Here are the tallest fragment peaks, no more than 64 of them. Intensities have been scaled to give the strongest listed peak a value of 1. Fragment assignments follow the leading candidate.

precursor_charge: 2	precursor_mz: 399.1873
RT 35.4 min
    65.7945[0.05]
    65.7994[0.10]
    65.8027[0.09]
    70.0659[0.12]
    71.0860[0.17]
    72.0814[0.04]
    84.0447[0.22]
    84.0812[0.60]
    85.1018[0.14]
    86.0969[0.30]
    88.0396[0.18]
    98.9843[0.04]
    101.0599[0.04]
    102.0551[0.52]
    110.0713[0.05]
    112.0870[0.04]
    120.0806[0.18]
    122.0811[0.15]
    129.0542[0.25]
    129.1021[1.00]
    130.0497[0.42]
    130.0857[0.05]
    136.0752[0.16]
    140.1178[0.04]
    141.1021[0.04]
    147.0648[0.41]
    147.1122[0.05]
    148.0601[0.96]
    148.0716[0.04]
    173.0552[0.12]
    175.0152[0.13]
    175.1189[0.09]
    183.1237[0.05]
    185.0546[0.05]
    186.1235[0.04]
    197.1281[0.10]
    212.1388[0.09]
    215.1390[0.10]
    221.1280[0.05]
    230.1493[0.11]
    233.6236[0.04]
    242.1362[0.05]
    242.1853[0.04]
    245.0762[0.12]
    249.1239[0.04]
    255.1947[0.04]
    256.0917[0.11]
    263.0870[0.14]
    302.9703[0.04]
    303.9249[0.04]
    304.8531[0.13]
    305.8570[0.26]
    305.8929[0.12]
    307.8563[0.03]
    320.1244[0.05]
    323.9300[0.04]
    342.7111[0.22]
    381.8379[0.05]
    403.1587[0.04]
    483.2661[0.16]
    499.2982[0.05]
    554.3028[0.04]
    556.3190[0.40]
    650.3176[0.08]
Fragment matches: 148.0601 (y1), 263.0870 (y2), 230.1493 (b2), 650.3176 (b6), 130.0497 (y1-H2O), 245.0762 (y2-H2O), 212.1388 (b2-H2O), 320.1244 (FGD internal), 84.0447 (immonium E-H2O), 84.0812 (immonium K-NH3), 88.0396 (immonium D), 102.0551 (immonium E), 120.0806 (immonium F)
Proposed peptide: KTTFGDE 0.85
Monoisotopic mass: 796.3603 Da
Bonds covered: 3 of 6
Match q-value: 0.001
Neutral mass: 796.360 Da
Order not shown by the fragments: K1-T2, T3-G5

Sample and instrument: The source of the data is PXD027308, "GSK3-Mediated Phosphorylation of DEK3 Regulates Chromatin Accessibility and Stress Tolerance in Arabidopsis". organism=Arabidopsis thaliana. Experimental condition: material: seedling nuclei; time: 10 days old; genotype: DEK3 T313A-GFP (phospho-null); treatment: GFP immunoprecipitation; extract: anti-GFP pull-down of cross-linked nuclear extract. Proteolysis: trypsin. Instrument and fragmentation method: Q Exactive, HCD.